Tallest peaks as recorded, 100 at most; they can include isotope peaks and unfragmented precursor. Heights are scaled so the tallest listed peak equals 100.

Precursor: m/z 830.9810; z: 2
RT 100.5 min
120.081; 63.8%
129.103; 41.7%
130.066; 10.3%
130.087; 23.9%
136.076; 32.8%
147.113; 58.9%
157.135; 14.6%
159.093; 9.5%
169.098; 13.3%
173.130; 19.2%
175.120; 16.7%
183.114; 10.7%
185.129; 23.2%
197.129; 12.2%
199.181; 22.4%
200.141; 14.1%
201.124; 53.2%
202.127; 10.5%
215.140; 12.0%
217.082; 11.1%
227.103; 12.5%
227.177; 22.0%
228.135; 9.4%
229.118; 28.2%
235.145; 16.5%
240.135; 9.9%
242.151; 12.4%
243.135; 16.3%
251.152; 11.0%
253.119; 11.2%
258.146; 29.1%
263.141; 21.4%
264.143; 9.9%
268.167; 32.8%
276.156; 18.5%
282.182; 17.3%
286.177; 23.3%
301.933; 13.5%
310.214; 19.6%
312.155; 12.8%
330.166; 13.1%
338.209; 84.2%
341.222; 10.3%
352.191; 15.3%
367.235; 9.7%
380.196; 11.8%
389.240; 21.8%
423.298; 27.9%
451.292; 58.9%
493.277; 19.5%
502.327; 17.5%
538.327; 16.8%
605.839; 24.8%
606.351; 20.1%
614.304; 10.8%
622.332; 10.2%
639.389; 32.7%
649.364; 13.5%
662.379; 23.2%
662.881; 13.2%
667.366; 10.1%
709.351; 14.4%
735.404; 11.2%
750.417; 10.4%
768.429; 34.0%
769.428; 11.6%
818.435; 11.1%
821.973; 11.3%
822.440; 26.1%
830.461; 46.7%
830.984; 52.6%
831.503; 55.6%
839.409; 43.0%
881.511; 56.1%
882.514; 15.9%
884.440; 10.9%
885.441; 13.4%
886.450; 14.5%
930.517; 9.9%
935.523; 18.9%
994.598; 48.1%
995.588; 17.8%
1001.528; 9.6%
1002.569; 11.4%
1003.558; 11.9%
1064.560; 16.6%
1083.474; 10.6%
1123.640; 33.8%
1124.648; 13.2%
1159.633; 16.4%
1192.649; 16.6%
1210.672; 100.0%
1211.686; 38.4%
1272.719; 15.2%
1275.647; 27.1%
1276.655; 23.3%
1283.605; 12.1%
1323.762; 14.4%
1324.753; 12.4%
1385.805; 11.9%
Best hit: [-17.0265]-QLLLSELLEHLLEK
How sure: 99%
Modifications: cyclisation to pyroglutamate on the N-terminus
Molecular formula: C77H129N17O23
Theoretical neutral mass: 1659.9447 Da
Error: +1.6 ppm
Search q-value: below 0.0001
Protein match: Caspase-2 (CASP2, P42575)
Residues whose order the peaks leave open: Q1-L3
Fragment matches:
129.103 y1-H2O
130.087 y1-NH3
147.113 y1
173.130 int(LS-CO)
183.114 int(LS-H2O)
197.129 a2
199.181 int(LL-CO)
201.124 int(LS)
202.127 int(LS) isotope
215.140 int(EL-CO)
217.082 int(SE)
227.177 int(LL)
243.135 int(EL)
251.152 int(HL)
258.146 y2-H2O
276.156 y2
310.214 a3
312.155 int(LSE-H2O)
330.166 int(LSE)
338.209 b3
380.196 int(LEH)
389.240 y3
423.298 a4
451.292 b4
493.277 int(LLEH)
502.327 y4
538.327 b5
605.839 y10^2
639.389 y5
649.364 b6-H2O
662.379 y11^2
662.881 y11^2 isotope
667.366 b6
750.417 y6-H2O
768.429 y6
769.428 y6 isotope
821.973 prec-H2O^2
830.984 prec^2
881.511 y7
882.514 y7 isotope
994.598 y8
1123.640 y9
1124.648 y9 isotope
1159.633 b10
1192.649 y10-H2O
1210.672 y10
1272.719 b11
1323.762 y11
1385.805 b12

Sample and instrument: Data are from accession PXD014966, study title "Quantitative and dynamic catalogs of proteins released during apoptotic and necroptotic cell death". Sample origin: Homo sapiens. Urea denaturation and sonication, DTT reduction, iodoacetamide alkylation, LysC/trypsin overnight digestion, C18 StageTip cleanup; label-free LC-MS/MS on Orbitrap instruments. Sample conditions: time: 1 h; method: label-free. enzyme=trypsin. The technique used to fragment the peptides was HCD.